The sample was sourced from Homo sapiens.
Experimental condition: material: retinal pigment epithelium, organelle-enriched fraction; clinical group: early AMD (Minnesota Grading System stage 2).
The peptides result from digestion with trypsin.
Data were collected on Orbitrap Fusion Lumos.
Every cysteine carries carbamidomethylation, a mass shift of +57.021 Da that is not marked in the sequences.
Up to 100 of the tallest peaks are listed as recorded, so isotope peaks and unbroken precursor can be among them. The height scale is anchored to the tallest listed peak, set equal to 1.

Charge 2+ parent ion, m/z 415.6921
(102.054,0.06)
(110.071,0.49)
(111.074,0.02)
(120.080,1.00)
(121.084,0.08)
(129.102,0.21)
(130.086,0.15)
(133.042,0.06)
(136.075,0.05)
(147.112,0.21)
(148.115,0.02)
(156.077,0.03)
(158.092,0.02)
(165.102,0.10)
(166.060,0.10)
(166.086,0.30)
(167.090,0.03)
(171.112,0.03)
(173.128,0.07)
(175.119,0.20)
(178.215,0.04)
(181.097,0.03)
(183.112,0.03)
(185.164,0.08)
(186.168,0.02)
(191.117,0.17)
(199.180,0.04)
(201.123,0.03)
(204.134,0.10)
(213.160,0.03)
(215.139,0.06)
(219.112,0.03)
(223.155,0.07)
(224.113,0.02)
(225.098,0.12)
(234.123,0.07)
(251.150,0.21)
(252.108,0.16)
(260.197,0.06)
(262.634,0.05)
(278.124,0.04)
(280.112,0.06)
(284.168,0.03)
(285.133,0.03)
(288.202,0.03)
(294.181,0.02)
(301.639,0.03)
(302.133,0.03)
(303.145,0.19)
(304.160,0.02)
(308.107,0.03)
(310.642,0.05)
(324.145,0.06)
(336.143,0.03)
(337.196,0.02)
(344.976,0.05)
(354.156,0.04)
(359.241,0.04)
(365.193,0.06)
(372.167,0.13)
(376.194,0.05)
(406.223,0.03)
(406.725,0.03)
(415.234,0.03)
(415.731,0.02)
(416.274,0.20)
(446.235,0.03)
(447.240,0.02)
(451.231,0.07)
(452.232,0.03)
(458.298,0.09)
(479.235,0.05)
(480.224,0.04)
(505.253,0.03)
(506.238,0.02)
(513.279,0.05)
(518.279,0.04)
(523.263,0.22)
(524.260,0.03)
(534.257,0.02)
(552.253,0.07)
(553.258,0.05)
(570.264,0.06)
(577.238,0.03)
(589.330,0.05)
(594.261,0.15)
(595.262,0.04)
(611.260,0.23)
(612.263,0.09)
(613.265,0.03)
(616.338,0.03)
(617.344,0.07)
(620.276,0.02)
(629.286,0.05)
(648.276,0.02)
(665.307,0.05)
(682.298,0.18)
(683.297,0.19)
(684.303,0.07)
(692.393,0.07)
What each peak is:
120.080 → immonium F
110.071 → immonium H
166.086 → y1
252.108 → b3
594.261 → b6
121.084 → immonium F isotope
324.145 → b7-18^2+
365.193 → b4
479.235 → b5
595.262 → b6 isotope
577.238 → b6-17
219.112 → y2-18
167.090 → y1 isotope
337.196 → a4
648.276 → b7-17
224.113 → a3
111.074 → immonium H isotope
Best candidate: GGHINDAF (60%)
Precursor neutral mass: 829.370 Da